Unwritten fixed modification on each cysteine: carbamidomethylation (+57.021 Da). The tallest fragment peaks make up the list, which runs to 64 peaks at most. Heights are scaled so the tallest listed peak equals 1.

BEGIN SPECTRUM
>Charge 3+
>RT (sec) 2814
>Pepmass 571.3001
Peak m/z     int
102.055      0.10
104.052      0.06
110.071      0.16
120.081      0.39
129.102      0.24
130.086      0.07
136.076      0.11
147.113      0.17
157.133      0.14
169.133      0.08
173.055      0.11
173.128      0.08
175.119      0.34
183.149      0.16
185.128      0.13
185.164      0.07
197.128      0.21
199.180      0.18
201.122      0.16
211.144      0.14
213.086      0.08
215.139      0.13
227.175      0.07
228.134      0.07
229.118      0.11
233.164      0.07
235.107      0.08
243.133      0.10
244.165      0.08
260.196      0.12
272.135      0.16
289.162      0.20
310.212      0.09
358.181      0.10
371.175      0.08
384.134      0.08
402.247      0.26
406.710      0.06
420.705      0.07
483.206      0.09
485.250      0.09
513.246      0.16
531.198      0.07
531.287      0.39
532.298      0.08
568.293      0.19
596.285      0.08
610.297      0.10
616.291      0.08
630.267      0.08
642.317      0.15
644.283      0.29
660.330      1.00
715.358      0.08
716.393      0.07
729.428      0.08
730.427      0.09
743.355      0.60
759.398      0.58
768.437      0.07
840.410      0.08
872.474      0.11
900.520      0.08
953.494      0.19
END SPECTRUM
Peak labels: {"102.055": "immonium E", "104.052": "immonium M", "110.071": "immonium H", "120.081": "immonium F", "169.133": "internal-VP-CO", "175.119": "y1+", "183.149": "internal-PL-CO", "197.128": "internal-VP", "201.122": "internal-VE-CO", "211.144": "internal-PL", "215.139": "internal-EI-CO", "228.134": "internal-IN", "229.118": "internal-VE", "233.164": "a2+", "243.133": "internal-EI", "272.135": "y2-NH3+", "289.162": "y2+", "310.212": "internal-VPL", "358.181": "b3-H2O+", "384.134": "internal-DHM", "402.247": "y3+", "420.705": "b7++", "485.250": "a4+", "513.246": "b4+", "531.198": "internal-FDHM", "531.287": "y4+", "568.293": "internal-PLVEE", "616.291": "a5+", "642.317": "y5-H2O+", "644.283": "b5+", "660.330": "y5+", "715.358": "a6+", "743.355": "b6+", "759.398": "y6+", "840.410": "b7+", "872.474": "y7+", "953.494": "b8+"}
Assignment: LFDHMVPLVEEINR [0.99]
Elemental formula: C77H122N20O22S | Explained intensity: 73% | Bonds covered: 10 of 13 | Order not shown by the fragments: L1-H4

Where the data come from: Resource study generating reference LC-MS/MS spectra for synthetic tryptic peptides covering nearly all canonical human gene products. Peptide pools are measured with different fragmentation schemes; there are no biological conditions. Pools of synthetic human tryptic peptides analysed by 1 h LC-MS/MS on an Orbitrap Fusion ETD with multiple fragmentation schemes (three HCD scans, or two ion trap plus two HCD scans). Conditions of this sample: run type: standard. Which fragmentation method? HCD. The peptides are synthetic standards.